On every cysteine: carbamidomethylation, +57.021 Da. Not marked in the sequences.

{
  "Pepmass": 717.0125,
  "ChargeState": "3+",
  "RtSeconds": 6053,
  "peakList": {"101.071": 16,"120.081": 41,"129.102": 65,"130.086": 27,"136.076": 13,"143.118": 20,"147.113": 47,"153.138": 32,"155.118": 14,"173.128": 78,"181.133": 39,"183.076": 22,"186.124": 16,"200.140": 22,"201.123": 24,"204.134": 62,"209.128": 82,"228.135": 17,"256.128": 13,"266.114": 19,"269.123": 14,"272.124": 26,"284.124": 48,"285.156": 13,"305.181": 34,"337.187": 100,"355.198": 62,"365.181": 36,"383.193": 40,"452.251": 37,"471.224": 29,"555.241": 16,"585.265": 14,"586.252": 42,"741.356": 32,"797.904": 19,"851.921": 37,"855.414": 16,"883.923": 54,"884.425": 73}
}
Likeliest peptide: [Gln->pyro-Glu]-QATVGDINTERPGM[Oxidation]LDFTGK
Confidence: 0.98
Other possibilities: none close
Formula: C91H145N25O33S
Monoisotopic mass: 2148.0157 Da
Explained intensity: 71%
Cleavages seen: 11 of 19
Observed mass: 2148.016 Da
Order taken from the database: Q1-A2, N8-P12, G13-D16
Annotated peaks: int(TV-CO) (173.128), y(8)+ (884.425), y(1)-H2O+ (129.102), y(2)+ (204.134), a(4)+ (355.198), y(16)++ (883.923), b(3)+ (284.124), y(1)+ (147.113), imm. F (120.081), b(4)+ (383.193), y(16)-CH4SO++ (851.921), y(4)+ (452.251), b(4)-H2O+ (365.181), y(3)+ (305.181), y(13)++ (741.356), y(1)-NH3+ (130.086), int(VGD) (272.124), int(TV) (201.123), int(IN-CO) (200.140), b(2)+ (183.076), b(3)-H2O+ (266.114), y(14)++ (797.904), int(IN) (228.135), y(15)++ (855.414), imm. Q (101.071), b(6)+ (555.241), y(2)-H2O+ (186.124), a(3)+ (256.128)

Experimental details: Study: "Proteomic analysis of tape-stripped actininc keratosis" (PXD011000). This one is from Homo sapiens. Sample conditions: material: skin stratum corneum (tape strip); clinical group: actinic keratosis lesion. Proteolysis was carried out with trypsin. The instrument in this experiment was Q Exactive; ions were fragmented by HCD.